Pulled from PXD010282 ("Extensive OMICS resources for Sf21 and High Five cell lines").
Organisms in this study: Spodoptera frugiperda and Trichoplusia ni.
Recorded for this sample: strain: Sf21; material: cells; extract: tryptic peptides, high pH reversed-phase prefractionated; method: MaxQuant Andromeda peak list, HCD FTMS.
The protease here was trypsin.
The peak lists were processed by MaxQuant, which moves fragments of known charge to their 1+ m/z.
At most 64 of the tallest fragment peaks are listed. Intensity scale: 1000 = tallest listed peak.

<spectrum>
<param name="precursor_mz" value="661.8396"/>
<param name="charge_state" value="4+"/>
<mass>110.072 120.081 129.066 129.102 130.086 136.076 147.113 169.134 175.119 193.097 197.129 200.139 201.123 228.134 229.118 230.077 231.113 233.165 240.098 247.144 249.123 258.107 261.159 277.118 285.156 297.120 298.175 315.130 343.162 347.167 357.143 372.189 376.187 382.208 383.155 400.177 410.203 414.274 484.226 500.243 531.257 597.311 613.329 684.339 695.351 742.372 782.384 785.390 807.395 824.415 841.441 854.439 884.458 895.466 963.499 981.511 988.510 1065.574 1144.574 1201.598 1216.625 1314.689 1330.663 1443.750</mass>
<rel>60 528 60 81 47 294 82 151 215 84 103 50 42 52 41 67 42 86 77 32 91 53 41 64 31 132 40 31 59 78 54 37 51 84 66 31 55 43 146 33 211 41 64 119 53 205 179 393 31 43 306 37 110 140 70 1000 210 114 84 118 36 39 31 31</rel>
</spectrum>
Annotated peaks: immonium H 110.072; b3-H2O++ 120.081; internal GA 129.066; immonium Y 136.076; internal PV-CO 169.134; y1 175.119; internal PV 197.129; internal NL-CO 200.139; internal VT 201.123; internal NL 228.134; internal EV 229.118; internal DN 230.077; internal FL-CO 233.165; internal VF 247.144; internal FL 261.159; internal NLG 285.156; internal PVT 298.175; internal ADQ 315.130; internal LDN 343.162; y3 347.167; b4 372.189; internal EVF 376.187; y4 484.226; b5 500.243; y5 597.311; b6 613.329; y6 684.339; b7 742.372; y7 785.390; b8-NH3 824.415; b8 841.441; y8 884.458; y9-H2O 963.499; y9 981.511; b9 988.510; y10 1144.574; y11 1201.598; b11 1216.625; y12 1314.689; b12 1330.663; b13 1443.750
Interpretation: KGADQLEVFLDNLGYPVTSIHGDR (confident, 99%)
Molecular formula: C117H182N32O38; Monoisotopic mass: 2643.3293 Da; From protein: RNA helicase (LOC118262446, A0A9R0EEX5); Location: 532-555; Organism: Spodoptera frugiperda